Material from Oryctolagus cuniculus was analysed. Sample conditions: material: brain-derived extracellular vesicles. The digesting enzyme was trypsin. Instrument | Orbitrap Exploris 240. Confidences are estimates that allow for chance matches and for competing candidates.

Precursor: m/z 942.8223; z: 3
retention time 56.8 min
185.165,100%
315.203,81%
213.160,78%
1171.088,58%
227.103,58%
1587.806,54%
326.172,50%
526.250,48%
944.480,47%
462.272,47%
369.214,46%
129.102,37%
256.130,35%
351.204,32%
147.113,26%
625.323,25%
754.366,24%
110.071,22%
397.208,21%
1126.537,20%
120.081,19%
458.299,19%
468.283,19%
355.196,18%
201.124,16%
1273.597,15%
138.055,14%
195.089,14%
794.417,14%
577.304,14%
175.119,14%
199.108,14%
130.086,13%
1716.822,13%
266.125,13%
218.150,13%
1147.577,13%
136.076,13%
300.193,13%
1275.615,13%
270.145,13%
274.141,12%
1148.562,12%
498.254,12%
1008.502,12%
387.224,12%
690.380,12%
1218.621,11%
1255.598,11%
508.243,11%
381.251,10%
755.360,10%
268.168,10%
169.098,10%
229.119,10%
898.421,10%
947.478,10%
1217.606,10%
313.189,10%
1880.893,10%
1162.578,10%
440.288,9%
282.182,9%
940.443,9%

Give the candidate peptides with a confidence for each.
#1 VLSSVPEVAEVEPSKQAEQELDFPAK (confidence 99%)

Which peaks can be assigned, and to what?
- 120.081: Imm-F
- 129.102: y1-H2O
- 130.086: y1-NH3
- 147.113: y1
- 169.098: int. PA
- 185.165: a2
- 199.108: int. PE-CO
- 201.124: y2-NH3
- 213.160: b2
- 218.150: y2
- 227.103: int. PE
- 229.119: int. EV
- 256.130: int. SSV-H2O
- 274.141: int. SSV
- 282.182: b3-H2O
- 300.193: b3
- 313.189: int. PSK
- 315.203: y3
- 326.172: int. VPE
- 369.214: b4-H2O
- 387.224: b4
- 397.208: int. PEVA
- 462.272: y4
- 468.283: b5-H2O
- 526.250: int. PEVAE
- 577.304: y5
- 625.323: int. PEVAEV
- 690.380: y6
- 794.417: y14++
- 947.478: y8
- 1008.502: y18++
- 1147.577: y10
- 1162.578: y21-NH3++
- 1171.088: y21++
- 1255.598: y23-NH3++
- 1275.615: y11
- 1587.806: y14
- 1716.822: y15

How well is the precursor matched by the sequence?
The mass error is +4.1 ppm, as the calculated m/z is 942.8184.

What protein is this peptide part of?
Microtubule-associated protein (MAP2, A0A5F9CBQ4), residues 1021 to 1046.

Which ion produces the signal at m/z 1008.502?
For m/z 1008.502, the assignment is y18++: the last 18 residues (AEVEPSKQAEQELDFPAK), charge 2+.